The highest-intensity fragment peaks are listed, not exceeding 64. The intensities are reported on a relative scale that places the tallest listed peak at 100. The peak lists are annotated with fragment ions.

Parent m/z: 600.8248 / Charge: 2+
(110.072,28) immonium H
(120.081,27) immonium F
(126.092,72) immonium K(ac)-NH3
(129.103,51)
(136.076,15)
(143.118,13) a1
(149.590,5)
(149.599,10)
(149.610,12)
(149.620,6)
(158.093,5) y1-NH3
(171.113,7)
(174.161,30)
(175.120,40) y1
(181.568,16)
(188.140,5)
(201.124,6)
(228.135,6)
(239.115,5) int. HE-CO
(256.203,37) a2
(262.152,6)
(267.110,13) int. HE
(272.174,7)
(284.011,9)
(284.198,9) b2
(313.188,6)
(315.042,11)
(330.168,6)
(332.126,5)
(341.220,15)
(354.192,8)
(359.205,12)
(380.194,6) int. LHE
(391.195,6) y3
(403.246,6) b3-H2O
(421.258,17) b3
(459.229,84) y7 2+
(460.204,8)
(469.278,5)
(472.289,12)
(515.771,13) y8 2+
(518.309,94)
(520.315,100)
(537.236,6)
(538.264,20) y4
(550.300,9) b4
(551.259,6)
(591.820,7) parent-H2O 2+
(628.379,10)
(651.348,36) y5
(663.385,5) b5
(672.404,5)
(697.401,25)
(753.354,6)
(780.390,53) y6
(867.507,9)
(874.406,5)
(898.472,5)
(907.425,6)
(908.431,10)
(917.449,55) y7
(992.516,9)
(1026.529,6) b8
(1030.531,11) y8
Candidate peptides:
- K[Acetyl]LHEIFSER, confident
Mods: acetylation on K1
Mass error: +4.3 ppm
Share of listed intensity explained: 50%
Bonds covered: 7 of 8
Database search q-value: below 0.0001
Organism: Saccharomyces cerevisiae

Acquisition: Taxon: Saccharomyces cerevisiae. Conditions of this sample: material: cells; medium: medium lacking leucine and uracil. Proteins were cut into peptides with trypsin. Instrument used: Orbitrap Eclipse. Fragmentation used: HCD.